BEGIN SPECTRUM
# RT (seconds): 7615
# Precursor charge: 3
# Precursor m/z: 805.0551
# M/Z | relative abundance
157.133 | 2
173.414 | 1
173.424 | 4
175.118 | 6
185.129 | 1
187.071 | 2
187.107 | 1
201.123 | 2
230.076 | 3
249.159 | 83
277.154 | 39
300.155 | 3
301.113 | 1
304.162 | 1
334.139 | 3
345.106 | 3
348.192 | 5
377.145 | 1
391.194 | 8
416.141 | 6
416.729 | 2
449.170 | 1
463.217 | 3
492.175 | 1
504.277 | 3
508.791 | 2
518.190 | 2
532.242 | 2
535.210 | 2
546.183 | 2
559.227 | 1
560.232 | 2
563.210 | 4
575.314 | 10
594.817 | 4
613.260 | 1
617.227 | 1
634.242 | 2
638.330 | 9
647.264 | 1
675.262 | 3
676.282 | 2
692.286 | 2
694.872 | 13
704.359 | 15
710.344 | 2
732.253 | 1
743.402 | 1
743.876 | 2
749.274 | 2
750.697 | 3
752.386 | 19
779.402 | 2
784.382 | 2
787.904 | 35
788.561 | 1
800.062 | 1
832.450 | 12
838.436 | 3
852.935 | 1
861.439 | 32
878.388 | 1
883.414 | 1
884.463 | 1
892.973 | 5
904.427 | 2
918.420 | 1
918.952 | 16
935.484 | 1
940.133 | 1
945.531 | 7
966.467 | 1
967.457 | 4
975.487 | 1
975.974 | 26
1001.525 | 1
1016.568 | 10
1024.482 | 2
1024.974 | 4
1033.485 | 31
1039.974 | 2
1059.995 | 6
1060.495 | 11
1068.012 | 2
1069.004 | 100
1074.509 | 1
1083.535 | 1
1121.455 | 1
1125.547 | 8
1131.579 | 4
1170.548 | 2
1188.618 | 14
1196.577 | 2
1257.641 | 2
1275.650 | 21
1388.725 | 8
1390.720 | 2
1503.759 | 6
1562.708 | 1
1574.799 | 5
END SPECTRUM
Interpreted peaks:
175.118  y1 +R
304.162  y2 +E
391.194  y3 +S
504.277  y4 +I
575.314  y5 +A
704.359  y6 +E
832.450  y7 +K
416.729  y7++
945.531  y8 +L
1016.568  y9 +A
508.791  y9++
1188.618  y11 +GD
594.817  y11++
1275.650  y12 +S
638.330  y12++
1388.725  y13 +L
694.872  y13++
1503.759  y14 +D
752.386  y14++
1574.799  y15 +A
787.904  y15++
861.439  y16++ +F
918.952  y17++ +D
975.974  y18++ +N
1033.485  y19++ +D
1069.004  y20++ +A
1125.547  y21++ +L
750.697  y21+++
277.154  b2 +YL
348.192  b3 +A
463.217  b4 +D
692.286  b6 +ND
1257.641  y12-H2O
743.876  y14-NH3++
852.935  y16-NH3++
967.457  y18-NH3++
1024.482  y19-H2O++
1024.974  y19-NH3++
1059.995  y20-H2O++
1060.495  y20-NH3++
560.232  b5-NH3
675.262  b6-NH3
249.159  a2
157.133  int(LA-CO)
185.129  int(LA)
187.071  int(AD)
201.123  int(LS)
230.076  int(DN)
300.155  int(LAD)
301.113  int(ADN)
334.139  int(DFA)
345.106  int(DND)
377.145  int(NDF)
416.141  int(ADND)
492.175  int(DNDF)
Sequences that fit:
1. YLADNDFADLSGDALKEAISER, confident, 99%
Modifications: none
Monoisotopic mass: 2412.1445 Da
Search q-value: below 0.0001
From protein: Coenzyme F420:L-glutamate ligase-like domain-containing protein (CLOSTASPAR_02676, C0D094)
Precursor neutral mass: 2412.143 Da
Residues the ladder does not order: G12-D13

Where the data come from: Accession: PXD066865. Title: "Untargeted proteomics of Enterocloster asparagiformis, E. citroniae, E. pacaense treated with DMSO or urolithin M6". Experimental condition: material: cell lysate; treatment: vehicle (DMSO); time: 4 h. The digesting enzyme was trypsin. The mass spectrometer was Orbitrap Fusion.